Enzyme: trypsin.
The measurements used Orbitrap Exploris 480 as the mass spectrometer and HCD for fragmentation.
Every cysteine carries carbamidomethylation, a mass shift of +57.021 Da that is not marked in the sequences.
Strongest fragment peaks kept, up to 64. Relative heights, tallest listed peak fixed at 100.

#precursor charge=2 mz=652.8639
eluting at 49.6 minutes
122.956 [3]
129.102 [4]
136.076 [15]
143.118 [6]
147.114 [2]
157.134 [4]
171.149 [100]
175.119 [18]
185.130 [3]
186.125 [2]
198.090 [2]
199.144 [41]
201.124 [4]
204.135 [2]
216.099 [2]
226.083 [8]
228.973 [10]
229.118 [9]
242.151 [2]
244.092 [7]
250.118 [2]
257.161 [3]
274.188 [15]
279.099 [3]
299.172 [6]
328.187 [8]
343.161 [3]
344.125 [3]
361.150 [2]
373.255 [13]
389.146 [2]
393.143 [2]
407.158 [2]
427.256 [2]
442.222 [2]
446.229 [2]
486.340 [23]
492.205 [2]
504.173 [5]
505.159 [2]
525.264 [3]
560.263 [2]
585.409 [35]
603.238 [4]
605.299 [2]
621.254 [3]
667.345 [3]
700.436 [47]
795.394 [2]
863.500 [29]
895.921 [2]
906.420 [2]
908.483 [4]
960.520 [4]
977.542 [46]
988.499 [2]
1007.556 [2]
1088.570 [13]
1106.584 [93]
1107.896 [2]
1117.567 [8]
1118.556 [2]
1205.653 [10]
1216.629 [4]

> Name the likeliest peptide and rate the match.
VVENYDVLVVR [very high, 99%]

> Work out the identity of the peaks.
175.119 y1, 274.188 y2, 373.255 y3, 486.340 y4, 585.409 y5, 700.436 y6, 863.500 y7, 977.542 y8, 1106.584 y9, 1205.653 y10, 199.144 b2, 328.187 b3, 605.299 b5, 257.161 y2-NH3, 960.520 y8-NH3, 1088.570 y9-H2O, 171.149 a2, 201.124 int(VE-CO), 216.099 int(EN-CO), 226.083 int(EN-H2O), 229.118 int(VE), 244.092 int(EN), 279.099 int(YD), 343.161 int(VEN), 389.146 int(ENY-H2O), 393.143 int(NYD), 407.158 int(ENY), 427.256 int(DVLV), 136.076 immonium Y
Probably mixed in: AINVLQAASAYGK/2 at m/z 653.36, with 147.114 y1, 185.130 b2, 204.135 y2, 299.172 b3, 525.264 y5, 667.345 y7, 908.483 y9, 1007.556 y10